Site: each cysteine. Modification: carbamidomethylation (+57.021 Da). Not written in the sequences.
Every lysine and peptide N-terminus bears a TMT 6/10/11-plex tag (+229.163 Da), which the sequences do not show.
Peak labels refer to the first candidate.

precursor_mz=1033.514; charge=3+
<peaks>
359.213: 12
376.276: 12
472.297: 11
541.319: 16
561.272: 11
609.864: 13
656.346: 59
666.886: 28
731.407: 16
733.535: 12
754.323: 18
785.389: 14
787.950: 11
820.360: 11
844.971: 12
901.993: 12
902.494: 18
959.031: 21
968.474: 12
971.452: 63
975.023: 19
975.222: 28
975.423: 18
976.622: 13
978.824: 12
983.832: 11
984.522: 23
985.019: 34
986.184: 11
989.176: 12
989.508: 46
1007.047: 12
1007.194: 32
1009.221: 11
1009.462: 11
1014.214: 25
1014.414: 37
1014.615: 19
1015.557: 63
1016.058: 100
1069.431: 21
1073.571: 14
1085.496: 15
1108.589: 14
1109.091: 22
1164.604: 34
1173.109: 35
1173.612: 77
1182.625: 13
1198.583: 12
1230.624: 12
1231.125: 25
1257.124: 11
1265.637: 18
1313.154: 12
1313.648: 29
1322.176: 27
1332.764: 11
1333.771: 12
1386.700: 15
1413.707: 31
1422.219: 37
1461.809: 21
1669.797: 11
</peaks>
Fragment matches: 376.276 = y1 +K | 733.535 = y2 +K | 976.622 = y4 +NE | 609.864 = y6²⁺ +NQ | 1332.764 = y7 +N | 666.886 = y7²⁺ | 1461.809 = y8 +E | 731.407 = y8²⁺ | 787.950 = y9²⁺ +I | 844.971 = y10²⁺ +N | 901.993 = y11²⁺ +N | 1015.557 = y13²⁺ +NL | 1108.589 = y15²⁺ +AD | 1173.109 = y16²⁺ +E | 1230.624 = y17²⁺ +D | 359.213 = b1 +E | 472.297 = b2 +L | 754.323 = b4 +S(ph)D | 1069.431 = b7 +EAD | 1007.047 = y13-NH3²⁺ | 1164.604 = y16-NH3²⁺ | 541.319 = b3-H3PO4 | 656.346 = b4-H3PO4 | 785.389 = b5-H3PO4 | 971.452 = b7-H3PO4 | 1085.496 = b8-H3PO4 | 1198.583 = b9-H3PO4 | 1313.154 = b19-H3PO4²⁺ | 902.494 = y11²⁺ isotope | 1016.058 = y13²⁺ isotope | 1109.091 = y15²⁺ isotope | 1173.612 = y16²⁺ isotope | 1231.125 = y17²⁺ isotope | 1313.648 = b19-H3PO4²⁺ isotope | 1333.771 = y7 isotope
Putative IDs:
- ELS(ph)DEADNLNNIENNQNEKK [secure]
Mods: phosphorylation on S3
Monoisotopic mass: 3097.5174 Da
Share of listed intensity explained: 60%
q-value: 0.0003
Organism: Plasmodium falciparum
Precursor neutral mass: 3097.520 Da

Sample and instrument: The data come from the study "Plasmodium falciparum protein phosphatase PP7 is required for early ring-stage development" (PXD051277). Source species: Plasmodium falciparum 3D7. The study examines the role of the calcium-dependent phosphatase PP7 in asexual blood-stage Plasmodium falciparum using a rapamycin-inducible DiCre gene disruption line. Schizonts from vehicle (DMSO) and rapamycin-treated PP7-HA:loxP parasites (five replicates each) were pooled into one TMT10plex set for phosphoproteomics, so each run mixes both conditions. Conditions of this sample: strain: 3D7 DiCre PP7-HA:loxP; material: schizonts (saponin-lysed parasite pellet); medium: RPMI 1640 with Albumax II in human erythrocytes; extract: SMOAC phosphopeptide enrichment, basic reversed-phase fractionation; tmt channels: vehicle (DMSO) vs rapamycin-induced PP7 disruption, 5 each; fraction: fraction 4. Cleaved with trypsin. Data were collected with CID fragmentation on Orbitrap Eclipse.